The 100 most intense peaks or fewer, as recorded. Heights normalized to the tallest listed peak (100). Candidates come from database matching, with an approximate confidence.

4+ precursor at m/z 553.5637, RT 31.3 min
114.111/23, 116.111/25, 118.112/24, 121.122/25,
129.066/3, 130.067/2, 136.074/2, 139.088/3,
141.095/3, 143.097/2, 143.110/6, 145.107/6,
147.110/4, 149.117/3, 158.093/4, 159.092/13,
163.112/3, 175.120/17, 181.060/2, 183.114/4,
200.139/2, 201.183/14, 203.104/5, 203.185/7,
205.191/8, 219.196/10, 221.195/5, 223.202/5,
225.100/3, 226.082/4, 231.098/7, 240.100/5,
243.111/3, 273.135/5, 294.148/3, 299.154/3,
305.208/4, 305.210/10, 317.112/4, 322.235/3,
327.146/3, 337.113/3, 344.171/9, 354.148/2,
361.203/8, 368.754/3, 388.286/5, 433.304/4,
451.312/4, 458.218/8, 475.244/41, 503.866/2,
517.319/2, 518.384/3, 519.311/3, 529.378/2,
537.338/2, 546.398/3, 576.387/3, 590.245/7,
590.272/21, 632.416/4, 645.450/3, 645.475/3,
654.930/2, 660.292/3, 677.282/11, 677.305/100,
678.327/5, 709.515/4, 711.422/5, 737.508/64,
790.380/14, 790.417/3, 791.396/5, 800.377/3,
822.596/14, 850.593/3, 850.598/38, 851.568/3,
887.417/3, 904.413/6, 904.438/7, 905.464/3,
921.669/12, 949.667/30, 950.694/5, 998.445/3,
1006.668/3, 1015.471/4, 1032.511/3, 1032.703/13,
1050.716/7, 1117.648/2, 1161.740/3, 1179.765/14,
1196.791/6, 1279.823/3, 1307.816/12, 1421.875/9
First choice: (+304.21)-K(+304.21)LVTEQNLSDNWR (high, 99%)
Modifications: an iTRAQ 8-plex tag on the N-terminus and an iTRAQ 8-plex tag on K1; Precursor error: -0.5 ppm; Backbone bonds with an ion: 12 of 12; Source protein: Low molecular weight phosphotyrosine protein phosphatase (A0ABI7VQE3); Position in protein: 115-127; Taxon: Felis catus; Observed mass: 2210.226 Da
Marked peaks: y5 677.305 | b1 737.508 | y3 475.244 | b2 850.598 | b3 949.667 | tag reporter 121.122 | tag reporter 116.111 | tag reporter 118.112 | tag reporter 114.111 | y4 590.272 | y1 175.120 | b5 1179.765 | y6 790.380 | a2 822.596 | W immonium 159.092 | b4-H2O 1032.703 | a3 921.669 | b6 1307.816 | y2-NH3 344.171 | b7 1421.875 | y3-NH3 458.218 | y2 361.203 | b4 1050.716 | TE internal 231.098 | y7 904.438 | b7^2+ 711.422 | TE-CO internal 203.104 | y8-NH3 1015.471 | a1 709.515 | y1-NH3 158.093 | SDN internal 317.112 | y7-NH3 887.417 | a6 1279.823 | b5-H2O 1161.740 | QN internal 243.111 | y8 1032.511

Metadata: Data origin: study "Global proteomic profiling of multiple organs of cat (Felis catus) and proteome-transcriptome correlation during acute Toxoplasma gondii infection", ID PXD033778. The sample under study is from Felis catus. Sample conditions: time: 7 days post-infection. Digest: trypsin. These spectra were measured on TripleTOF 5600.